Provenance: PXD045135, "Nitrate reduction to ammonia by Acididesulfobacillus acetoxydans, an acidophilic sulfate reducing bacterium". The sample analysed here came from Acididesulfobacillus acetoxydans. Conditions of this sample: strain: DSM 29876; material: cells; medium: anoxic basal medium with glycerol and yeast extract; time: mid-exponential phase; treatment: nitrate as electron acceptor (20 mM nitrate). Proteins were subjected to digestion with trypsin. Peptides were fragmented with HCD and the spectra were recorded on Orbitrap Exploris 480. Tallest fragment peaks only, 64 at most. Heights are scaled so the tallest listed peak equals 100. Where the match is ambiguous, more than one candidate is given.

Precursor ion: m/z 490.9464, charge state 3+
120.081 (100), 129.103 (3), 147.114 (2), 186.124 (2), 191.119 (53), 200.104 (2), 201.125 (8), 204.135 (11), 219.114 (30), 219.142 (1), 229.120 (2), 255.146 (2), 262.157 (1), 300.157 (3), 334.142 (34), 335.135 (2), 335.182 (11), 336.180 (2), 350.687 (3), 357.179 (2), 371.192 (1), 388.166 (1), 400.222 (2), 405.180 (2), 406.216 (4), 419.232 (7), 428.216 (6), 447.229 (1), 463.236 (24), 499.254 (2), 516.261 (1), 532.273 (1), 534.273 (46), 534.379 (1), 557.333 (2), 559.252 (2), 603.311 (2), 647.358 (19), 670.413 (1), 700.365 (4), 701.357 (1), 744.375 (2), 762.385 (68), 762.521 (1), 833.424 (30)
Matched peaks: 532.273 y4; 603.311 y5; 700.365 y6; 350.687 y6²⁺; 557.333 b5; 670.413 b6
Peptide matches: {"KSDLILTPAEVER": "90%"}
Calculated mass: 1469.8090 Da | Share of listed intensity explained: 2% | From protein: Sulphite reductase, subunit A (DEACI_4025, A0A8S0WIA2) | Location: 428-440 | Taxon: Acididesulfobacillus acetoxydans | Residues the ladder does not order: K1-I5, E10-R13
Probably co-isolated: FADIAGAMGK (2+), giving 147.114 y1; 204.135 y2; 219.114 b2; 334.142 b3; 406.216 y4; 447.229 b4; 463.236 y5; 534.273 y6; 647.358 y7; 762.385 y8; 833.424 y9